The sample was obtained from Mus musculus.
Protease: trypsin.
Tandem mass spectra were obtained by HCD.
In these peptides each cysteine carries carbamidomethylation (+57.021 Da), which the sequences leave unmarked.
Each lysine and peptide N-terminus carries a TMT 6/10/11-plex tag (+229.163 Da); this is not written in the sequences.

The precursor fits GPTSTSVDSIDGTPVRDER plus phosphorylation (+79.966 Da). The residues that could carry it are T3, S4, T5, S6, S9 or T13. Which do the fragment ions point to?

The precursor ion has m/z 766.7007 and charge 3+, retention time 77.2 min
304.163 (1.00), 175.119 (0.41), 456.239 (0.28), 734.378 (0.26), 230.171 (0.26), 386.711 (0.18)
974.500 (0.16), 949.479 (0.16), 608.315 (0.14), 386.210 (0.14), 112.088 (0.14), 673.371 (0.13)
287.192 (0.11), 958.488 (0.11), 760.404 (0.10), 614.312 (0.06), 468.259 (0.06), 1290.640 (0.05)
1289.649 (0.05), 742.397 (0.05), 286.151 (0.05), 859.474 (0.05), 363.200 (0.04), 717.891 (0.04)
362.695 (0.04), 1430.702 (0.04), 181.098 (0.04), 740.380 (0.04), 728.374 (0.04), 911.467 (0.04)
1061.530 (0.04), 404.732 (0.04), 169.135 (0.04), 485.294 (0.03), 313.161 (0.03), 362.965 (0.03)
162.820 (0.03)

Ion evidence (b9 at 1061.530 and b11 at 1289.649) fits T13, not S9. The ion evidence from b6 at 760.404, b8 at 974.500 and b11 at 1289.649 matches a modified T13 and not a modification on S6. b5 at 673.371, b6 at 760.404 and b8 at 974.500: consistent with T13, not with T5. It sits on T13: GPTSTSVDSIDGT[+79.9663]PVRDER.

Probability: 99%
What each peak is:
imm. R-NH3 112.088
y1 175.119
intact tag 230.171
y2-H2O 286.151
b1 287.192
y2 304.163
y6²⁺ 386.210
y8-H3PO4²⁺ 456.239
PVRD internal 468.259
b3 485.294
b5 673.371
b6-H2O 742.397
b6 760.404
b7 859.474
y8-H3PO4 911.467
b8 974.500
b9 1061.530
b11 1289.649